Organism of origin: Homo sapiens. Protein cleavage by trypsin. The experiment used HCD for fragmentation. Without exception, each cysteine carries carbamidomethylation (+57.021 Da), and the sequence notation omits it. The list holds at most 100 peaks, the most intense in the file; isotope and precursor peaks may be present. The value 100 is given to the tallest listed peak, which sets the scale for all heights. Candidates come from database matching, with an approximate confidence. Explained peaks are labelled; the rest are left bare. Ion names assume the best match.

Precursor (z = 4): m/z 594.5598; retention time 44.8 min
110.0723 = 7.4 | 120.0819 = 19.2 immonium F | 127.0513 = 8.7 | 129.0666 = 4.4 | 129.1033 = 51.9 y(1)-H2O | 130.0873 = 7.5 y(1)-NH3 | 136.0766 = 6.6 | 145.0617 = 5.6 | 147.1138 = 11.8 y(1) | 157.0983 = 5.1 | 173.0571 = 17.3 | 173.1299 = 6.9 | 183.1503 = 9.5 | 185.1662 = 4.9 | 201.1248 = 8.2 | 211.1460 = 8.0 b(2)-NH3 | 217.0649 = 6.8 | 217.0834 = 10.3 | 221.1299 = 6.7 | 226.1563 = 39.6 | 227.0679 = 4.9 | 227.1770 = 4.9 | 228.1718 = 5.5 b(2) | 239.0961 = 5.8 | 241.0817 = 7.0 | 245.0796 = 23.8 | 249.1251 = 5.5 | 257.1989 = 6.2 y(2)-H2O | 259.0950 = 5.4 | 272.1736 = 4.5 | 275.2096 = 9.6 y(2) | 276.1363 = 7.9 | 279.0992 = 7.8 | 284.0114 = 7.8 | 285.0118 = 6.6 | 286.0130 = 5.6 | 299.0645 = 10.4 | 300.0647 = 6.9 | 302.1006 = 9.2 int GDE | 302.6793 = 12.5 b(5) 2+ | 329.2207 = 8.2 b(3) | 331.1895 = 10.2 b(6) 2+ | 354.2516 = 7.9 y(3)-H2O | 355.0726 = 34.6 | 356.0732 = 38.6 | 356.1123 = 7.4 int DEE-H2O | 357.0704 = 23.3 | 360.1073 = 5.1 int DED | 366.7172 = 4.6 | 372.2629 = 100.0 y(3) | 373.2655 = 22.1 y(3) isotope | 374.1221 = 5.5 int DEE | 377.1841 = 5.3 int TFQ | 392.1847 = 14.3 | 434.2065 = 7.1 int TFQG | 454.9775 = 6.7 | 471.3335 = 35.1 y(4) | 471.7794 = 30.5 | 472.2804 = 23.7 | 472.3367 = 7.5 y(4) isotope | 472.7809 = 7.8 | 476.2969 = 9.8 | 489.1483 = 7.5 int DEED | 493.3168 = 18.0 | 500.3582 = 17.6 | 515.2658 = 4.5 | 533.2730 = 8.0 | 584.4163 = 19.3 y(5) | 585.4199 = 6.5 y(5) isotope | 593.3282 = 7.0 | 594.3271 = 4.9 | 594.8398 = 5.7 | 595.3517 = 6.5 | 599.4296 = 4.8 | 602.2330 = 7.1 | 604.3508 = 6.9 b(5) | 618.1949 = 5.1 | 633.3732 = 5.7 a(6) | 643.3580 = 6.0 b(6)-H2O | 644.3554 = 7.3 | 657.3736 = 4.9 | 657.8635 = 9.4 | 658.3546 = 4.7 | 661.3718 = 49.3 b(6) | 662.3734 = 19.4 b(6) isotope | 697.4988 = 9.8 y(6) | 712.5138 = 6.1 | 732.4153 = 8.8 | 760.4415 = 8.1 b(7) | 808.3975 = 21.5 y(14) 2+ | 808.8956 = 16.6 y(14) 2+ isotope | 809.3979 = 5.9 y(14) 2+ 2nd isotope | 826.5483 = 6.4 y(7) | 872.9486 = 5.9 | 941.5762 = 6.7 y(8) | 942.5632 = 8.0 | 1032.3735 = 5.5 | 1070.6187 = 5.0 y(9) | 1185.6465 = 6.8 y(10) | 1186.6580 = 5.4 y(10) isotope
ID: KVTFQGVGDEEDEDEIIVPKK, 99%
Mods: none
Chemical formula: C104H167N25O38
Theoretical neutral mass: 2374.1904 Da
Explained intensity: 49%
Protein match: CD2 antigen cytoplasmic tail-binding protein 2 (CD2BP2, O95400)
Protein positions: 5-25
Taxon: Homo sapiens
Precursor neutral mass: 2374.210 Da
Stretches of unproven order: K1-V2, F4-Q5, G8-E11